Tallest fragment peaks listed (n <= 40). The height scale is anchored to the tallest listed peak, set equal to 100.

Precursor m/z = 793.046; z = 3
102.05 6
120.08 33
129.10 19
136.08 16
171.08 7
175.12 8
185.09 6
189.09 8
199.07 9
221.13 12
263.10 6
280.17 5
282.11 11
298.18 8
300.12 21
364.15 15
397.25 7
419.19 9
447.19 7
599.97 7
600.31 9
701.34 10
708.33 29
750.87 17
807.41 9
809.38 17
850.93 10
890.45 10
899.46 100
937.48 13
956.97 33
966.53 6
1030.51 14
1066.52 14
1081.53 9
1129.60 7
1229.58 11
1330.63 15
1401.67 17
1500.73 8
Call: ESTFDPSIVATYEKTPSSFDR - 99%
Calculated mass: 2376.1121 Da
Bond coverage: 14 of 20
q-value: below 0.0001
Source protein: Peptidase M16 domain protein (Celly_2535, F0RIK8)
Neutral mass: 2376.116 Da
Order not shown by the fragments: E1-T3, P16-D20
Annotation:
- 102.05: a1
- 120.08: imm(F)
- 136.08: imm(Y)
- 175.12: y1
- 185.09: internal PS
- 189.09: a2
- 199.07: b2-18
- 263.10: internal FD
- 280.17: internal PSI-18
- 298.18: internal PSI
- 300.12: b3-18
- 364.15: internal TFD
- 397.25: internal PSIV
- 419.19: internal PSSF
- 447.19: b4-18
- 701.34: y12^2
- 708.33: y6
- 750.87: y13^2
- 807.41: y14^2
- 809.38: y7
- 850.93: y15^2
- 890.45: y16-18^2
- 899.46: y16^2
- 937.48: y8
- 956.97: y17^2
- 1030.51: y18^2
- 1066.52: y9
- 1229.58: y10
- 1330.63: y11
- 1401.67: y12
- 1500.73: y13

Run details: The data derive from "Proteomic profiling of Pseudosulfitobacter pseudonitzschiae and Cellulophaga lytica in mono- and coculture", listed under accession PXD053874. Species in the dataset: Cellulophaga lytica and Pseudosulfitobacter pseudonitzschiae. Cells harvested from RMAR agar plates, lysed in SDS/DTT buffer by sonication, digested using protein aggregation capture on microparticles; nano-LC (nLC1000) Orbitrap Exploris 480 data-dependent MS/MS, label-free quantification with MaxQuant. The sample: material: cells from agar colonies; medium: RMAR agar (1.2% agar). Digestion enzyme: trypsin. MS2 spectra: HCD, acquired on Orbitrap Exploris 480.